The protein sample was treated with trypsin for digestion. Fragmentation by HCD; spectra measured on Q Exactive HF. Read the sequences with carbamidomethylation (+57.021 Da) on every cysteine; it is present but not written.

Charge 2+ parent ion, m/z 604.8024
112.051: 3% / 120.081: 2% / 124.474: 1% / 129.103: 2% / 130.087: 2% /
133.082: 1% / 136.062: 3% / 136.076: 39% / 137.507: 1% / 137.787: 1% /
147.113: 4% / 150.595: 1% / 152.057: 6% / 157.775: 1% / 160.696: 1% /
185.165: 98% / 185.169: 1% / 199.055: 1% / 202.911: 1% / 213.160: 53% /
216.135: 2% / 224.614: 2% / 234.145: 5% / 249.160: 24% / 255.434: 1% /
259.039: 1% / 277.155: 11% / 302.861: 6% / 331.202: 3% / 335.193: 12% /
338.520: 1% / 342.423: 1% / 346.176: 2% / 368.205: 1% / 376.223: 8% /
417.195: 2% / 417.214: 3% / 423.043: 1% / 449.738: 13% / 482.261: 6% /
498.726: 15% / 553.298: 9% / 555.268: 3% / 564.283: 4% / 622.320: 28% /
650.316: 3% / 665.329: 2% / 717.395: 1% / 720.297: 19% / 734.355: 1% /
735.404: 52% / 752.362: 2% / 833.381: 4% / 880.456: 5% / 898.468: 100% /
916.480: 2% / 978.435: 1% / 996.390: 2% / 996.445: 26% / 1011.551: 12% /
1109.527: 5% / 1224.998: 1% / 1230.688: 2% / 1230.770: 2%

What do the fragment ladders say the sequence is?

Precursor at m/z 604.8024 and 2+, hence neutral mass 1207.590 Da.

y series | from C-terminus | start H2O + H+ (19.018):
y1 147.113: +128.095 = K
y2 234.145: +87.032 = S
y3 335.193: +101.048 = T
y4 482.261: +147.068 = F
y5 553.298: +71.037 = A
y6 720.297: +166.999 = S(+79.97)
y7 833.381: +113.084 = L/I
y8 996.445: +163.064 = Y
y9 1109.527: +113.082 = L/I
Delta (MH+ - last y): 99.07 = V

Series: b; read from: N-terminus; start: a proton (1.007):
b2 213.160: +212.153 = perhaps L/I + V (order unknown)
b3 376.223: +163.063 = Y

VLYLS[+79.9663]AFTSK matches; calculated mass 1207.589 Da. The mass differences alone cannot distinguish L from I.

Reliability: 0.99
Explained peaks:
- 120.081: immonium F
- 129.103: y1-H2O+
- 130.087: y1-NH3+
- 136.076: immonium Y
- 147.113: y1+
- 185.165: a2+
- 213.160: b2+
- 216.135: y2-H2O+
- 234.145: y2+
- 277.155: y5++
- 335.193: y3+
- 368.205: y7-H3PO4++
- 376.223: b3+
- 417.195: y7++
- 449.738: y8-H3PO4++
- 482.261: y4+
- 498.726: y8++
- 553.298: y5+
- 555.268: y9++
- 622.320: y6-H3PO4+
- 720.297: y6+
- 735.404: y7-H3PO4+
- 833.381: y7+
- 898.468: y8-H3PO4+
- 978.435: y8-H2O+
- 996.445: y8+
- 1011.551: y9-H3PO4+
- 1109.527: y9+